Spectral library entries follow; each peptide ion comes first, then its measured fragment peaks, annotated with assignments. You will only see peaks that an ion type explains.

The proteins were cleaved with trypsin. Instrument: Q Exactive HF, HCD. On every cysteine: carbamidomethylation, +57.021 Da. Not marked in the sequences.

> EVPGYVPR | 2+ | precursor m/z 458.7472
102.055 2 a1
127.087 3 int PG-CO
136.075 2 imm(Y)
155.081 13 int PG
201.123 46 a2
211.108 3 b2-H2O
229.117 6 b2
255.144 6 y2-NH3
272.172 13 y2
298.176 5 a3
318.144 8 int PGY
344.692 100 y6²⁺
371.238 8 y3
534.303 17 y4
591.325 54 y5
688.376 58 y6
Assignment confidence: 99%